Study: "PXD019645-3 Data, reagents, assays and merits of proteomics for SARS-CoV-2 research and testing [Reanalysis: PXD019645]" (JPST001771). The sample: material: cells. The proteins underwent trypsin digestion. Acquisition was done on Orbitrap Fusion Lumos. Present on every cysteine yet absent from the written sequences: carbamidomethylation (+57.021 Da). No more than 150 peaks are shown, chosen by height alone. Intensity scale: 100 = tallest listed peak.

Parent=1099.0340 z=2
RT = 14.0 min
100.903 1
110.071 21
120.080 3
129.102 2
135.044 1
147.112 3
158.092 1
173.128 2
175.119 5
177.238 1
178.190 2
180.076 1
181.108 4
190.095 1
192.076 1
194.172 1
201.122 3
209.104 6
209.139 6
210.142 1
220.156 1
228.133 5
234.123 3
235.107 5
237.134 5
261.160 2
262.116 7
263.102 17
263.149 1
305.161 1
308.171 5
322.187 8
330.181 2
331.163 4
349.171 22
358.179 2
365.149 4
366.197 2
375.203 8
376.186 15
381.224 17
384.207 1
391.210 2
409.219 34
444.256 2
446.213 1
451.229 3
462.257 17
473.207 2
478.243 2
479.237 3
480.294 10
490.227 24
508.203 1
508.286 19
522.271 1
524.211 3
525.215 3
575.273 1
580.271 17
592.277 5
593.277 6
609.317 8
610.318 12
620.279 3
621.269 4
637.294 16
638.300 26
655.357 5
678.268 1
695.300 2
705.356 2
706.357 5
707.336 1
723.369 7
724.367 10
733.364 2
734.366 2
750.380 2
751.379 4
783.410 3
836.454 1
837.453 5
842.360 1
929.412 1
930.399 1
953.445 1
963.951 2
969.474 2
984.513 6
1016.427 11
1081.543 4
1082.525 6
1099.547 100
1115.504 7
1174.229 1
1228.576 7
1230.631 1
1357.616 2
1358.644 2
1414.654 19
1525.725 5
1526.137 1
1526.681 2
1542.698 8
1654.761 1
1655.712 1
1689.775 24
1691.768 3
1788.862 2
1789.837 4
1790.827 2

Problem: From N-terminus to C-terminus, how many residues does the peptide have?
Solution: 19 residues.

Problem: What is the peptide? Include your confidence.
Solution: {"SLAHVFQGELVSSFDEEFR": 0.99}

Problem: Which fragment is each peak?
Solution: 110.071 immonium H; 120.080 immonium F; 158.092 y_1-NH3; 173.128 a_2; 175.119 y_1; 201.122 b_2; 305.161 y_2-NH3; 308.171 AHV internal; 322.187 y_2; 375.203 VFQ internal; 381.224 a_4; 391.210 b_4-H2O; 409.219 b_4; 451.229 y_3; 480.294 a_5; 508.286 b_5; 580.271 y_4; 655.357 b_6; 678.268 y_5-NH3; 695.300 y_5; 783.410 b_7; 842.360 y_6; 929.412 y_7; 969.474 b_9; 1016.427 y_8; 1115.504 y_9; 1228.576 y_10; 1357.616 y_11; 1414.654 y_12; 1542.698 y_13; 1689.775 y_14; 1788.862 y_15

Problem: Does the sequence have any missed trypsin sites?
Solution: Zero.

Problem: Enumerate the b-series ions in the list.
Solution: b2, b4, b5, b6, b7 and b9.

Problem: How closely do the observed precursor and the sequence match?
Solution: Expected m/z 1099.0317; deviation +2.1 ppm.